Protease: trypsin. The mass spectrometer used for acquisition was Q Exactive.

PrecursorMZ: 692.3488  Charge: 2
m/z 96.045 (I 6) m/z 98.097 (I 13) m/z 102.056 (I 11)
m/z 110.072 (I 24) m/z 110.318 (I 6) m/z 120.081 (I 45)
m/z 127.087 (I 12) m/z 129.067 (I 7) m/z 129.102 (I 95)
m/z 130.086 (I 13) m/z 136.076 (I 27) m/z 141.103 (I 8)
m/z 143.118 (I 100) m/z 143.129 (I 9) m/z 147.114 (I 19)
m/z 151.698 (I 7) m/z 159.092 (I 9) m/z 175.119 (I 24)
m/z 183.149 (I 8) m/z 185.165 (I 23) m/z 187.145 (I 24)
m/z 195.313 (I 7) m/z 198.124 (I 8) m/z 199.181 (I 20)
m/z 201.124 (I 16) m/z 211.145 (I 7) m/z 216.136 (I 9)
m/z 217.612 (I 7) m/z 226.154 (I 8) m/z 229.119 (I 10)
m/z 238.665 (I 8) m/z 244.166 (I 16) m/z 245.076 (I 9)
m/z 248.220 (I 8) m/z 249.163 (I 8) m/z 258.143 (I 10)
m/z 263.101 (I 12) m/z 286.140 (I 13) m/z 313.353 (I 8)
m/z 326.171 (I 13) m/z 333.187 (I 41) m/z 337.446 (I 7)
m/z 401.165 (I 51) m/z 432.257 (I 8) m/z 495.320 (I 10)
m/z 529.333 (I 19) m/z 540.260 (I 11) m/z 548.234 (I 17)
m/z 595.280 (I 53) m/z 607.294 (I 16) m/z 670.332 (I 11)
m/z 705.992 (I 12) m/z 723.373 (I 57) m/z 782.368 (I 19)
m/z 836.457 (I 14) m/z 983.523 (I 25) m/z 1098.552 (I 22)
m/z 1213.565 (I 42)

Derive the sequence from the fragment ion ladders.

Precursor: m/z 692.3488; charge: 2+; neutral mass: 1382.683 Da.

y ladder as read from the C-terminus, with water plus a proton (19.018) as the base:
y1 175.119: +156.101 = R
y3 333.187: +158.068 = a gap that fits A + S, or G + T (order open)
y5 595.280: +262.093 = a gap that fits D + F, or M + M (order open)
y6 723.373: +128.093 = K
y7 836.457: +113.084 = L/I
y8 983.523: +147.066 = F
y9 1098.552: +115.029 = D
y10 1213.565: +115.013 = D
MH+ exceeds the last y ion by 170.13, corresponding to L/I with the terminal +57.02

b ladder, starting at 1.007 for a proton, read from the N-terminus:
b2 286.140: +285.133 = a gap that fits E + R, or V + W (order open)
b3 401.165: +115.025 = D
b4 548.234: +147.069 = F

From these steps alone: [Carbamidomethyl]-LDDFLK[262.093][158.068]R. I and L are not distinguished.

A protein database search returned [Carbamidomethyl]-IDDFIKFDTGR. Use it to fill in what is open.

262.093 = FD (calculated 262.095)
158.068 = TG (calculated 158.069)
Total: 1382.683 Da calculated, 1382.683 Da from the precursor.

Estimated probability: 90%
Fragment matches: F immonium = 120.081 | a1 = 143.118 | y1 = 175.119 | a2 = 258.143 | int DF = 263.101 | b2 = 286.140 | y3 = 333.187 | b3 = 401.165 | b4 = 548.234 | y5 = 595.280 | y10^2+ = 607.294 | y6 = 723.373 | y7 = 836.457 | y8 = 983.523 | y9 = 1098.552 | y10 = 1213.565